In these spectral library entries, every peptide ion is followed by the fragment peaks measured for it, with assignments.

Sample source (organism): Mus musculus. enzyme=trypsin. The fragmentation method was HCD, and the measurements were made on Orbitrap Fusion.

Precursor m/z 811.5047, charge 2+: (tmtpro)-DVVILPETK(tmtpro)
137.068 5, 173.500 46, 185.129 6, 189.087 6
215.140 4, 217.082 4, 230.171 19, 232.177 4
233.181 8, 284.161 14, 302.172 11, 305.216 18 "tag ion"
312.157 6, 326.136 7, 348.257 4, 355.199 5
373.210 15, 383.193 4, 388.291 13, 397.210 21
401.204 4, 418.301 4, 420.243 34 "b1", 425.204 28
451.323 45 "y1", 468.283 5, 496.277 6, 508.345 4
519.312 38 "b2", 524.274 10, 552.369 13 "y2", 562.355 5
565.367 4, 579.380 13, 590.387 7 "a3", 618.381 61 "b3"
622.387 8, 676.397 4, 681.411 5 "y3", 682.377 4
693.423 24, 703.471 5 "a4", 723.436 7, 731.465 70 "b4"
777.464 6, 778.465 100 "y4", 806.508 18, 816.553 6 "a5"
844.549 51 "b5", 891.549 29 "y5", 919.587 4, 920.596 4
984.513 10, 1004.632 13 "y6", 1021.647 4, 1097.590 4
1103.698 6 "y7", 1135.662 7, 1392.835 5, 1459.870 6
1460.854 12, 1463.870 6, 1464.869 6, 1466.871 10
Probability correct: 0.99